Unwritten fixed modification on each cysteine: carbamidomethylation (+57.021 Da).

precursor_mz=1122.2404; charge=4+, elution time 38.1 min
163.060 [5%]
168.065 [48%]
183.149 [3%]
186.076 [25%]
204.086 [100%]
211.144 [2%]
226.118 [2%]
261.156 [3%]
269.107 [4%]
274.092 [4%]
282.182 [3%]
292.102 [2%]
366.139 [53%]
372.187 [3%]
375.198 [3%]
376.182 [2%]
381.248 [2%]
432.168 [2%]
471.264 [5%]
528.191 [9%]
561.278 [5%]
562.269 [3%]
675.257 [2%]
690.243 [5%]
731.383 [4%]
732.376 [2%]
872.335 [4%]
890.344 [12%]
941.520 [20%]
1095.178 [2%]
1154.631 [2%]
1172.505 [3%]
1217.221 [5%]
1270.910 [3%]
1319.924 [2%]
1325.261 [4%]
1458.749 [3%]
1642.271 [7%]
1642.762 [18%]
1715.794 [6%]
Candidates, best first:
#1 MHYDQSQPPYYNVTAMNVPIAVWNGGK carrying about 1403 Da of N-glycan of unsettled composition, taking the precursor as the M+2 isotope peak (high)
Neutral mass: 4484.932 Da
Ions assigned:
204.086 HexNAc oxonium
366.139 HexHexNAc oxonium
168.065 HexNAc-2H2O oxonium
186.076 HexNAc-H2O oxonium
941.520 y9+
1642.762 Y1++ isotope
890.344 b7+
528.191 Hex2HexNAc oxonium
1642.271 Y1++
561.278 y5+
471.264 y9++
269.107 b2+
731.383 y7+
872.335 b7-H2O+
261.156 y3+
282.182 internal-PIA
375.198 y4+
1270.910 Y4+++
183.149 internal-PI-CO
226.118 internal-QP
432.168 b3+
675.257 b5+
211.144 internal-PI
381.248 internal-VPIA
1154.631 y11+
1095.178 Y1+++

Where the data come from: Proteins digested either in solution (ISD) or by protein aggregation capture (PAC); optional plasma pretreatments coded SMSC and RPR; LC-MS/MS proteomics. Cleaved with trypsin. Ion dissociation was performed by HCD.